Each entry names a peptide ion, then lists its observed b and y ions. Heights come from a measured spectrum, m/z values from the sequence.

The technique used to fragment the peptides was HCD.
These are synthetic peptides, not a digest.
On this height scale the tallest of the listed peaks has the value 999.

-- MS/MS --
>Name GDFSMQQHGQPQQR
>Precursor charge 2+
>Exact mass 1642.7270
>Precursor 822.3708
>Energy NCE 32
MZ = 175.119; y = 210; label = y1,
MZ = 303.178; y = 60; label = y2,
MZ = 320.124; y = 60; label = b3,
MZ = 407.156; y = 70; label = b4,
MZ = 425.718; y = 60; label = y7²⁺,
MZ = 528.289; y = 999; label = y4,
MZ = 538.197; y = 60; label = b5,
MZ = 619.296; y = 90; label = y10²⁺,
MZ = 656.347; y = 140; label = y5,
MZ = 662.812; y = 180; label = y11²⁺,
MZ = 666.255; y = 50; label = b6,
MZ = 713.369; y = 719; label = y6,
MZ = 736.347; y = 230; label = y12²⁺,
MZ = 793.860; y = 40; label = y13²⁺,
MZ = 850.428; y = 519; label = y7,
MZ = 931.373; y = 100; label = b8,
MZ = 978.486; y = 330; label = y8,
MZ = 988.394; y = 100; label = b9,
MZ = 1106.545; y = 200; label = y9,
MZ = 1116.453; y = 270; label = b10,
MZ = 1237.585; y = 70; label = y10,
MZ = 1324.617; y = 50; label = y11

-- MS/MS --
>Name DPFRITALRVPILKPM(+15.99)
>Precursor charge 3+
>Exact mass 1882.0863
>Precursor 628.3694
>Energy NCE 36
MZ = 166.053; y = 138; label = y1,
MZ = 213.087; y = 21; label = b2,
MZ = 263.106; y = 999; label = y2,
MZ = 357.715; y = 32; label = y6²⁺,
MZ = 391.201; y = 43; label = y3,
MZ = 504.285; y = 11; label = y4,
MZ = 535.809; y = 53; label = b9²⁺,
MZ = 585.343; y = 32; label = b10²⁺,
MZ = 714.422; y = 21; label = y6,
MZ = 746.954; y = 64; label = b13²⁺,
MZ = 811.001; y = 223; label = b14²⁺

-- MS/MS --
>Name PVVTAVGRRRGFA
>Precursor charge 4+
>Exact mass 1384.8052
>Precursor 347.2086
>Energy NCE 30
MZ = 197.128; y = 80; label = b2,
MZ = 296.197; y = 20; label = b3,
MZ = 364.212; y = 70; label = y10³⁺,
MZ = 397.235; y = 270; label = y11³⁺,
MZ = 410.238; y = 20; label = y7²⁺,
MZ = 430.258; y = 200; label = y12³⁺,
MZ = 450.246; y = 30; label = y4,
MZ = 459.773; y = 110; label = y8²⁺,
MZ = 495.291; y = 180; label = y9²⁺,
MZ = 545.815; y = 999; label = y10²⁺,
MZ = 595.349; y = 350; label = y11²⁺,
MZ = 606.347; y = 10; label = y5

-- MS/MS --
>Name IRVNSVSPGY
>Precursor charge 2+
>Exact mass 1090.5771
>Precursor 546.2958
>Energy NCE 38
MZ = 182.081; y = 180; label = y1,
MZ = 239.103; y = 160; label = y2,
MZ = 270.192; y = 70; label = b2,
MZ = 336.155; y = 999; label = y3,
MZ = 369.261; y = 20; label = b3,
MZ = 378.722; y = 40; label = b7²⁺,
MZ = 423.187; y = 130; label = y4,
MZ = 427.248; y = 20; label = b8²⁺,
MZ = 483.304; y = 50; label = b4,
MZ = 570.336; y = 270; label = b5,
MZ = 669.404; y = 200; label = b6,
MZ = 756.436; y = 669; label = b7,
MZ = 910.510; y = 140; label = b9

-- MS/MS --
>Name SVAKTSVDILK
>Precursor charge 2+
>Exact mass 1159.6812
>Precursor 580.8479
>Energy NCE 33
MZ = 147.113; y = 489; label = y1,
MZ = 187.108; y = 550; label = b2,
MZ = 258.145; y = 92; label = b3,
MZ = 260.197; y = 377; label = y2,
MZ = 373.281; y = 163; label = y3,
MZ = 386.240; y = 41; label = b4,
MZ = 394.711; y = 31; label = b8²⁺,
MZ = 452.279; y = 143; label = y8²⁺,
MZ = 487.287; y = 122; label = b5,
MZ = 487.798; y = 235; label = y9²⁺,
MZ = 488.308; y = 173; label = y4,
MZ = 537.332; y = 31; label = y10²⁺,
MZ = 574.320; y = 31; label = b6,
MZ = 587.376; y = 71; label = y5,
MZ = 673.388; y = 41; label = b7,
MZ = 674.408; y = 296; label = y6,
MZ = 775.456; y = 999; label = y7,
MZ = 788.415; y = 357; label = b8,
MZ = 901.499; y = 194; label = b9,
MZ = 903.551; y = 285; label = y8,
MZ = 974.588; y = 560; label = y9,
MZ = 1014.583; y = 41; label = b10

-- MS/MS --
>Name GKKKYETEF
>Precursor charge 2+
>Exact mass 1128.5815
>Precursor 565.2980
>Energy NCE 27
MZ = 166.086; y = 180; label = y1,
MZ = 186.124; y = 170; label = b2,
MZ = 295.129; y = 50; label = y2,
MZ = 314.219; y = 40; label = b3,
MZ = 367.713; y = 10; label = b6²⁺,
MZ = 396.177; y = 60; label = y3,
MZ = 418.237; y = 70; label = b7²⁺,
MZ = 442.314; y = 40; label = b4,
MZ = 472.740; y = 20; label = y7²⁺,
MZ = 482.759; y = 999; label = b8²⁺,
MZ = 525.219; y = 10; label = y4,
MZ = 536.787; y = 30; label = y8²⁺,
MZ = 605.377; y = 40; label = b5,
MZ = 688.282; y = 30; label = y5,
MZ = 734.420; y = 140; label = b6,
MZ = 816.377; y = 120; label = y6,
MZ = 835.467; y = 120; label = b7,
MZ = 944.472; y = 310; label = y7,
MZ = 964.510; y = 150; label = b8

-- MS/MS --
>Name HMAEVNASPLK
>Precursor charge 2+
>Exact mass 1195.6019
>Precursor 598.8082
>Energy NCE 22
MZ = 147.113; y = 80; label = y1,
MZ = 269.107; y = 889; label = b2,
MZ = 340.144; y = 90; label = b3,
MZ = 357.250; y = 210; label = y3,
MZ = 444.282; y = 60; label = y4,
MZ = 469.186; y = 80; label = b4,
MZ = 515.319; y = 20; label = y5,
MZ = 530.279; y = 50; label = y10²⁺,
MZ = 568.255; y = 60; label = b5,
MZ = 629.362; y = 70; label = y6,
MZ = 682.298; y = 20; label = b6,
MZ = 728.430; y = 90; label = y7,
MZ = 753.335; y = 50; label = b7,
MZ = 840.367; y = 160; label = b8,
MZ = 857.473; y = 140; label = y8,
MZ = 928.510; y = 999; label = y9,
MZ = 1050.504; y = 80; label = b10,
MZ = 1059.550; y = 370; label = y10

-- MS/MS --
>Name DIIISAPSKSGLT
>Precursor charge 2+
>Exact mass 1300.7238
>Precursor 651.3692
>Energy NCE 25
MZ = 120.066; y = 100; label = y1,
MZ = 229.118; y = 519; label = b2,
MZ = 233.150; y = 20; label = y2,
MZ = 342.202; y = 999; label = b3,
MZ = 345.195; y = 20; label = y7²⁺,
MZ = 455.286; y = 280; label = b4,
MZ = 480.772; y = 40; label = y10²⁺,
MZ = 505.298; y = 20; label = y5,
MZ = 535.298; y = 20; label = b11²⁺,
MZ = 537.314; y = 60; label = y11²⁺,
MZ = 542.318; y = 110; label = b5,
MZ = 591.840; y = 20; label = b12²⁺,
MZ = 592.330; y = 30; label = y6,
MZ = 613.356; y = 50; label = b6,
MZ = 689.383; y = 849; label = y7,
MZ = 760.420; y = 230; label = y8,
MZ = 847.452; y = 639; label = y9,
MZ = 960.536; y = 290; label = y10,
MZ = 1069.589; y = 130; label = b11,
MZ = 1073.620; y = 50; label = y11,
MZ = 1182.673; y = 60; label = b12

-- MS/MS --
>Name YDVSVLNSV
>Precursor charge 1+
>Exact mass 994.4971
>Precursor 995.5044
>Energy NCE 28
MZ = 205.118; y = 128; label = y2,
MZ = 279.098; y = 615; label = b2,
MZ = 319.161; y = 307; label = y3,
MZ = 378.166; y = 692; label = b3,
MZ = 432.245; y = 333; label = y4,
MZ = 465.198; y = 999; label = b4,
MZ = 531.314; y = 154; label = y5,
MZ = 564.266; y = 768; label = b5,
MZ = 618.346; y = 102; label = y6,
MZ = 677.350; y = 461; label = b6,
MZ = 791.393; y = 230; label = b7,
MZ = 878.425; y = 282; label = b8

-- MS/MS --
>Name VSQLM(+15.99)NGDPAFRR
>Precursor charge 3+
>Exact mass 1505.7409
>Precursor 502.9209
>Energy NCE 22
MZ = 187.108; y = 150; label = b2,
MZ = 315.166; y = 60; label = b3,
MZ = 323.693; y = 450; label = y5²⁺,
MZ = 409.717; y = 40; label = y7²⁺,
MZ = 428.250; y = 30; label = b4,
MZ = 466.738; y = 100; label = y8²⁺,
MZ = 540.256; y = 290; label = y9²⁺,
MZ = 596.798; y = 559; label = y10²⁺,
MZ = 646.378; y = 100; label = y5,
MZ = 660.828; y = 629; label = y11²⁺,
MZ = 704.344; y = 999; label = y12²⁺,
MZ = 861.377; y = 80; label = b8

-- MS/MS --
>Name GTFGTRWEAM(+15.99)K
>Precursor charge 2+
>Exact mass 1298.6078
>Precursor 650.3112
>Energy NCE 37
MZ = 147.113; y = 659; label = y1,
MZ = 159.076; y = 270; label = b2,
MZ = 294.148; y = 250; label = y2,
MZ = 306.145; y = 50; label = b3,
MZ = 363.166; y = 40; label = b4,
MZ = 365.185; y = 150; label = y3,
MZ = 464.214; y = 30; label = b5,
MZ = 494.228; y = 30; label = y4,
MZ = 503.741; y = 30; label = b9²⁺,
MZ = 571.277; y = 70; label = y9²⁺,
MZ = 620.315; y = 280; label = b6,
MZ = 621.800; y = 20; label = y10²⁺,
MZ = 680.307; y = 50; label = y5,
MZ = 806.394; y = 110; label = b7,
MZ = 836.408; y = 40; label = y6,
MZ = 935.437; y = 999; label = b8,
MZ = 937.456; y = 30; label = y7,
MZ = 994.477; y = 170; label = y8,
MZ = 1006.474; y = 679; label = b9,
MZ = 1141.546; y = 70; label = y9,
MZ = 1153.510; y = 60; label = b10